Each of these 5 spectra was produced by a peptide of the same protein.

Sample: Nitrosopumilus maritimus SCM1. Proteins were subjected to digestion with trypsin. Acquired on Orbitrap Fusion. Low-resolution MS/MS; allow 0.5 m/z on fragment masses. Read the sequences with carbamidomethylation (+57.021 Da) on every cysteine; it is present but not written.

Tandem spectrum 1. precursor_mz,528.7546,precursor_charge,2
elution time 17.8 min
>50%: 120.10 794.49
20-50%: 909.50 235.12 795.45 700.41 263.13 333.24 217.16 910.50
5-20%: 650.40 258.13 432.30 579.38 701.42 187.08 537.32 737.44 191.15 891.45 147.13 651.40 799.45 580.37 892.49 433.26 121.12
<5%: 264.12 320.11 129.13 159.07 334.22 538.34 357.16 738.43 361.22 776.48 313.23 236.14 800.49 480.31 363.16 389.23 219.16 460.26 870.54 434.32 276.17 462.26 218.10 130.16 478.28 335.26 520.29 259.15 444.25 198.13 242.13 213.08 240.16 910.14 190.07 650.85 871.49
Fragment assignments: y1 147.13; y2 276.17; y3 333.24; y4 432.30; y5 579.38; y6 650.40; y7 737.44; y8 794.49; y9 909.50; b2 263.13; b3 320.11; b5 478.28; b9 910.50; y1-H2O 129.13; y2-H2O 258.13; y8-H2O 776.48; y9-H2O 891.45; b4-H2O 389.23; b5-H2O 460.26; a2 235.12; y4 M+1 433.26; y5 M+1 580.37; y7 M+1 738.43; y8 M+1 795.45
Proposed sequence: FDGSAFVGEK, 99%

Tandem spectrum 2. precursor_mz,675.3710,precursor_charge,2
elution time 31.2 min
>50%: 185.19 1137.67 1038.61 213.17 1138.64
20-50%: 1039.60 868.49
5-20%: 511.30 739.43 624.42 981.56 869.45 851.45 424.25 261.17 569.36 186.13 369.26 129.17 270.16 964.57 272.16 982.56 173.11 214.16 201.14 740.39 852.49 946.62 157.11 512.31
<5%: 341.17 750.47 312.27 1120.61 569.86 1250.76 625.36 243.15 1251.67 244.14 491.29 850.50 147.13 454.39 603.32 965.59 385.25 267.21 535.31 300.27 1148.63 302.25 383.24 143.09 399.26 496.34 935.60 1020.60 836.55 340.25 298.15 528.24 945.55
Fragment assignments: y1 147.13; y2 261.17; y3 424.25; y4 511.30; y5 624.42; y6 739.43; y7 868.49; y8 981.56; y8++ 491.29; y9 1038.61; y10 1137.67; y10++ 569.36; y11 1250.76; b2 213.17; b3 312.27; b4 369.26; y1-H2O 129.17; y2-H2O 243.15; y7-H2O 850.50; y7-NH3 851.45; y8-NH3 964.57; y9-H2O 1020.60; y10-NH3 1120.61; a2 185.19; a5 454.39; y4 M+1 512.31; y5 M+1 625.36; y6 M+1 740.39; y7-NH3 M+1 852.49; y7 M+1 869.45; y8-NH3 M+1 965.59; y8 M+1 982.56; y9 M+1 1039.60; y10 M+1 1138.64; y11 M+1 1251.67
Proposed sequence: VIVGLEDLSYNK, 99%

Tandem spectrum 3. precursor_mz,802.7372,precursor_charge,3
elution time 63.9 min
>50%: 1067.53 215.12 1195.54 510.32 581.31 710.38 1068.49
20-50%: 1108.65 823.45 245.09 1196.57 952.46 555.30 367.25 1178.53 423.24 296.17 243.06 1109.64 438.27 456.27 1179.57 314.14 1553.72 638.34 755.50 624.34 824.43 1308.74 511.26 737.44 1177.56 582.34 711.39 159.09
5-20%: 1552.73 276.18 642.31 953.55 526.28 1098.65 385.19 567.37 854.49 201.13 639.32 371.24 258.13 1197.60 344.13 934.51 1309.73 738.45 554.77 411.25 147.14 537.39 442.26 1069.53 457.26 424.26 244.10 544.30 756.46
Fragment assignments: y1 147.14; y2 276.18; y3 423.24; y4 510.32; y5 581.31; y6 710.38; y7 823.45; y8 952.46; y9 1067.53; y10 1195.54; y11 1308.74; y13 1552.73; b2 243.06; b3 314.14; b4 385.19; b5 456.27; b6 555.30; b7 642.31; b8 755.50; b9 854.49; b11 1098.65; y2-H2O 258.13; y8-H2O 934.51; y10-H2O 1177.56; y10-NH3 1178.53; b3-H2O 296.17; b4-H2O 367.25; b5-H2O 438.27; b6-H2O 537.39; b7-H2O 624.34; b8-H2O 737.44; a2 215.12; y3 M+1 424.26; y4 M+1 511.26; y5 M+1 582.34; y6 M+1 711.39; b8 M+1 756.46; y7 M+1 824.43; y8 M+1 953.55; y9 M+1 1068.49; y10-NH3 M+1 1179.57; y10 M+1 1196.57; y11 M+1 1309.73
Proposed sequence: EIAAAVSLVDELQDELEASFEK, 99%

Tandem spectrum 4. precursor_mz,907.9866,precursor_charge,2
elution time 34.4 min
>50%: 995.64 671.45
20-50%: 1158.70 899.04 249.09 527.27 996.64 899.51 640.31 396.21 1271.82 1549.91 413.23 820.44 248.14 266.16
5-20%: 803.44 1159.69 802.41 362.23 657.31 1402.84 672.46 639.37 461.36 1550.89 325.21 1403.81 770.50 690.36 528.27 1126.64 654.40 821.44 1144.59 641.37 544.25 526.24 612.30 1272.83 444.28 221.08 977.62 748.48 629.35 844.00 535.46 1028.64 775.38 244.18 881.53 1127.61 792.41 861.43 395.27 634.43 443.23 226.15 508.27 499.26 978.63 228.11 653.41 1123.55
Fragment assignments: y3 362.23; y4 461.36; y6 671.45; y7 770.50; y9 995.64; y10 1158.70; y11 1271.82; y12 1402.84; y13 1549.91; y14++ 844.00; b2 266.16; b3 413.23; b4 544.25; b5 657.31; b6 820.44; b9 1144.59; y4-H2O 443.23; y4-NH3 444.28; y6-H2O 653.41; y6-NH3 654.40; y8-NH3 881.53; y9-H2O 977.62; b2-NH3 249.09; b3-H2O 395.27; b3-NH3 396.21; b4-H2O 526.24; b4-NH3 527.27; b5-H2O 639.37; b5-NH3 640.31; b6-H2O 802.41; b6-NH3 803.44; b8-NH3 1028.64; b9-H2O 1126.64; a5 629.35; a6 792.41; b2-H2O or y2 248.14; p-H2O++ 899.04; b4-NH3 M+1 528.27; b5-NH3 M+1 641.37; y6 M+1 672.46; b6 M+1 821.44; y9 M+1 996.64; y10 M+1 1159.69; y11 M+1 1272.83; y12 M+1 1403.81; y13 M+1 1550.89
Proposed sequence: QHFMLYPQVPIVNTK, 99%

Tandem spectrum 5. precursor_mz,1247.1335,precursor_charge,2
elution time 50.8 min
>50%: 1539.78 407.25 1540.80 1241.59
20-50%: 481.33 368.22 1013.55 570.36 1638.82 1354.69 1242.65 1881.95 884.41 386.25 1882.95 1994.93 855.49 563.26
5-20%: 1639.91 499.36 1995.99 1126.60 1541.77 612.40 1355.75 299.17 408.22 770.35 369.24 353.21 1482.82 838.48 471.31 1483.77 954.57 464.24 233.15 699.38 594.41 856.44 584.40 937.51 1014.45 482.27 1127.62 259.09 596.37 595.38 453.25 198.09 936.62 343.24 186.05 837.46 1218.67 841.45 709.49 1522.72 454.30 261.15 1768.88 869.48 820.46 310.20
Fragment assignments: y2 310.20; y3 407.25; y4 570.36; y5 699.38; y6 770.35; y7 884.41; y8 1013.55; y9 1126.60; y10 1241.59; y11 1354.69; y12 1482.82; y13 1539.78; y14 1638.82; y16 1881.95; y17 1994.93; y21++ 1218.67; b3 299.17; b4 386.25; b5 499.36; b6 612.40; b8 855.49; b9 954.57; y13-NH3 1522.72; b4-H2O 368.22; b5-H2O 481.33; b6-H2O 594.41; b7-NH3 709.49; b8-H2O 837.46; b8-NH3 838.48; b9-H2O 936.62; b9-NH3 937.51; a5 471.31; a6 584.40; y3 M+1 408.22; b8 M+1 856.44; y8 M+1 1014.45; y9 M+1 1127.62; y10 M+1 1242.65; y11 M+1 1355.75; y12 M+1 1483.77; y13 M+1 1540.80; y14 M+1 1639.91; y16 M+1 1882.95; y17 M+1 1995.99
Proposed sequence: GLQSIINEVGQIDIENAEYPYK, 99%

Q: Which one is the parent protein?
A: DNA-directed RNA polymerase subunit beta (Nmar_0347, A9A459).

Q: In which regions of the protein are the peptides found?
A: GLQSIINEVGQIDIENAEYPYK (36-57), VIVGLEDLSYNK (160-171), EIAAAVSLVDELQDELEASFEK (237-258), QHFMLYPQVPIVNTK (685-699), FDGSAFVGEK (936-945).

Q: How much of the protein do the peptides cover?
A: Together they cover 81 out of 1115 residues (7%).